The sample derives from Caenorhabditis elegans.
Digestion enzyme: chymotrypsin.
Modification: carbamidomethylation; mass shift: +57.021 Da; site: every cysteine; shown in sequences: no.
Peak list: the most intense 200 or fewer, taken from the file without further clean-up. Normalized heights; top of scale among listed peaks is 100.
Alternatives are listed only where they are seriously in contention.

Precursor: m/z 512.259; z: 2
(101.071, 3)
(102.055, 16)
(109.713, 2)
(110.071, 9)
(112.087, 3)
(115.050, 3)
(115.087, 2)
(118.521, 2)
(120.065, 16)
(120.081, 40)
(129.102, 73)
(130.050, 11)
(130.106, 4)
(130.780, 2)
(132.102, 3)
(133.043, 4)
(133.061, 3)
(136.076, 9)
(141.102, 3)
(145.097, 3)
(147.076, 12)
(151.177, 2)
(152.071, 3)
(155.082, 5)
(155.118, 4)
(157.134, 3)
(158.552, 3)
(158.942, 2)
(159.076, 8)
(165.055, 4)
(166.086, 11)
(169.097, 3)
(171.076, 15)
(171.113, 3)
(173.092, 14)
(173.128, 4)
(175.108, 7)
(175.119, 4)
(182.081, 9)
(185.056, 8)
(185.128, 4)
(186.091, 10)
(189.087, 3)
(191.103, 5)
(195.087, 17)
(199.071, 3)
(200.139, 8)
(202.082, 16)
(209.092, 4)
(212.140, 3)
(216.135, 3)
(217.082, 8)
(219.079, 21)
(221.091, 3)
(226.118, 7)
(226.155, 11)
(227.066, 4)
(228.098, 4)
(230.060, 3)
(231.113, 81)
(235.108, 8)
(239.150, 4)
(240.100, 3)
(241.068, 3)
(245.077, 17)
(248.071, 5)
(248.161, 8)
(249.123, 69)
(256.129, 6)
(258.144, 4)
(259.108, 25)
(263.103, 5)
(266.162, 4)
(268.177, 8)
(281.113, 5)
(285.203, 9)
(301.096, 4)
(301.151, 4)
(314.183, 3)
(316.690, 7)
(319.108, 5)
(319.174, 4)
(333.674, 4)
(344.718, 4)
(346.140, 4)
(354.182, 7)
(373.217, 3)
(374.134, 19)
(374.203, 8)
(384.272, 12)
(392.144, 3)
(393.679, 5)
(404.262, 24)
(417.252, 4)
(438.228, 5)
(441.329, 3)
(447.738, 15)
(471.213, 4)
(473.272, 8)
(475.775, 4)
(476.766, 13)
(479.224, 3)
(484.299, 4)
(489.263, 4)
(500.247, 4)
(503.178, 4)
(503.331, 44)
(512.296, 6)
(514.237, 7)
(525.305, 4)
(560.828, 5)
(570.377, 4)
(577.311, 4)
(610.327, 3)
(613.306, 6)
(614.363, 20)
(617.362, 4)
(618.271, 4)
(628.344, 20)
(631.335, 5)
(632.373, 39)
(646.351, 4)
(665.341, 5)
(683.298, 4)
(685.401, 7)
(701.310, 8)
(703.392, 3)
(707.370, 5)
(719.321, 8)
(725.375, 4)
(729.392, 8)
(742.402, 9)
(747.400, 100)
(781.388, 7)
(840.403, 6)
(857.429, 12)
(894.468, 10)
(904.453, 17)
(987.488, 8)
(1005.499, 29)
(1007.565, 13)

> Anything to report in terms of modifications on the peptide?
No, there is none to report.

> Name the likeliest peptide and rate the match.
1. EFDEVRKT 0.99

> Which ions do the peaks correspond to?
120.07 [y1]; 248.16 [y2]; 404.26 [y3]; 503.33 [y4]; 632.37 [y5]; 316.69 [y5++]; 747.40 [y6]; 374.20 [y6++]; 894.47 [y7]; 447.74 [y7++]; 392.14 [b3]; 904.45 [b7]; 614.36 [y5-H2O]; 729.39 [y6-H2O]; 259.11 [b2-H2O]; 374.13 [b3-H2O]; 503.18 [b4-H2O]; 102.06 [a1]; 249.12 [a2]; 384.27 [internal-VRK]; 500.25 [internal-DEVR]; 112.09 [R-NH3 immonium]; 120.08 [F immonium]

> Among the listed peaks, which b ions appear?
b3 and b7.

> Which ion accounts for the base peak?
At m/z 747.400 the ion is y6, which denotes the last 6 residues (DEVRKT), charge 1+.

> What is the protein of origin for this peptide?
Hypoxia up-regulated protein 1 (CELE_T14G8.3, Q22515), residues 119 to 126.

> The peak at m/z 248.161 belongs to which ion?
The signal at m/z 248.161 corresponds to y2, namely the last 2 residues (KT), charge 1+.